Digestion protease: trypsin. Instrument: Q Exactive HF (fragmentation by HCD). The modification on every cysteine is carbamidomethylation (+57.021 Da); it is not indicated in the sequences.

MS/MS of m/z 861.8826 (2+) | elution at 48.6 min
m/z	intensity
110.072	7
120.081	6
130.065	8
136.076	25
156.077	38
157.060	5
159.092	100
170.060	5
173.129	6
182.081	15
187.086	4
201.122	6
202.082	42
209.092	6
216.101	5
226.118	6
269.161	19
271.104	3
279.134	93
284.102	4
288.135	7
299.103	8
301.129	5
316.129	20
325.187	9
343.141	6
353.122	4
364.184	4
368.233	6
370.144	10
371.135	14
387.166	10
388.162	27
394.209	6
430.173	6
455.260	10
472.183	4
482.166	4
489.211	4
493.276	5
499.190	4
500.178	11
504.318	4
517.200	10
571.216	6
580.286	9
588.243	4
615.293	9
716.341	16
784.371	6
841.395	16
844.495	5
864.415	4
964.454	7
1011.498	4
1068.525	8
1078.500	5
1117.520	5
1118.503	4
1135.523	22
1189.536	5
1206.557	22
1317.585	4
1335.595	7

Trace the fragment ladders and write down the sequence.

The precursor m/z of 861.8826 at charge 2+ translates to a neutral mass of 1721.751 Da.

y series read C-terminus first; origin at water plus a proton (19.018):
y1 156.077: +137.059 = H
y2 269.161: +113.084 = L/I
y3 368.233: +99.072 = V
y4 455.260: +87.027 = S
y5 615.293: +160.033 = C(+57.02)
y6 716.341: +101.048 = T
y8 964.454: +248.113 = possibly F + T (order not shown)
y9 1078.500: +114.046 = N
y10 1135.523: +57.023 = G
y11 1206.557: +71.034 = A
y12 1335.595: +129.038 = E
From the last y ion to the intact peptide (MH+): 387.16 = an unresolved gap

Reading from the N-terminal end, the b series starts at a proton (1.007):
b2 202.082: +201.075 = possibly N + S (order not shown)
b3 388.162: +186.080 = W
b4 517.200: +129.038 = E
b5 588.243: +71.043 = A

Combined: (201.075 Da)WEAGN(248.113 Da)TCSVLH. These steps give only the mass of each gap. L stands for leucine or isoleucine, which have the same mass.

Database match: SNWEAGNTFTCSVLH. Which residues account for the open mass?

The gap of 201.075 is SN, calculated 201.075.
The gap of 248.113 is TF, calculated 248.116.
Total: 1721.747 Da calculated, 1721.751 Da from the precursor.

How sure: confident, 99%
Annotation: 159.09 is W immonium, 202.08 is b2, 156.08 is y1, 388.16 is b3, 1206.56 is y11, 1135.52 is y10, 316.13 is internal-WE, 269.16 is y2, 716.34 is y6, 371.14 is b3-NH3, 500.18 is b4-NH3, 517.20 is b4, 387.17 is internal-WEA, 455.26 is y4, 615.29 is y5, 964.45 is y8, 110.07 is H immonium, 1335.60 is y12, 288.14 is internal-WE-CO, 120.08 is F immonium, 571.22 is b5-NH3, 368.23 is y3, 430.17 is internal-NWE, 301.13 is internal-NW, 1189.54 is y11-NH3, 1078.50 is y9, 1117.52 is y10-H2O, 499.19 is b4-H2O, 1118.50 is y10-NH3, 489.21 is a4, 588.24 is b5, 1317.59 is y12-H2O